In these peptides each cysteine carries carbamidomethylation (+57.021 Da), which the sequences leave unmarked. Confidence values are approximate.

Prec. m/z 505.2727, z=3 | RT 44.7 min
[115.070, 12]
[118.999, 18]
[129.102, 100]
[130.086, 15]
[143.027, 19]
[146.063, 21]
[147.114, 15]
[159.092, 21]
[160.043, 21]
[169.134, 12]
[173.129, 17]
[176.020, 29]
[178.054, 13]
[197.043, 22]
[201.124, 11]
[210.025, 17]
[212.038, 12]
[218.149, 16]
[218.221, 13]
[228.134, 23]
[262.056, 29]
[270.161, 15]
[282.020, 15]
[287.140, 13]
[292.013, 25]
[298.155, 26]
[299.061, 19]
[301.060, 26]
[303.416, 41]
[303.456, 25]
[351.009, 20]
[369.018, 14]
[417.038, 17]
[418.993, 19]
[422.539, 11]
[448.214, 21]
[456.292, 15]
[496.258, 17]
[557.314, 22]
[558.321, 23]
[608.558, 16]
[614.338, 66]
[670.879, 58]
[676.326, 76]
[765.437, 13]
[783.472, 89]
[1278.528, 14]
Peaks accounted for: 147.114 y1 +K, 218.149 y2 +A, 558.321 y6, 783.472 y8 +PK, 456.292 y9^2+ +K, 557.314 y11^2+ +SD, 614.338 y12^2+ +N, 670.879 y13^2+ +L, 287.140 b2 +(ac)-ML, 129.102 y1-18, 130.086 y1-17, 201.124 y2-17, 146.063 a1
Best candidate: (ac)-MLNSDKPKPTAAAK 0.99
PTMs: acetylation on the N-terminus
Calculated monoisotopic mass: 1512.7970 Da
Error: -0.5 ppm
Matched intensity: 40%
Backbone bonds with an ion: 8 of 13
Order not fixed by the main ion series: S4-D5, P7-K8, P9-A12

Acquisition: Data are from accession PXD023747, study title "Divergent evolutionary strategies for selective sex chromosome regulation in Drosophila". Organism of origin: Drosophila virilis. Peptides were generated by digestion with trypsin. Fragment spectra were generated by HCD and measured on Q Exactive HF.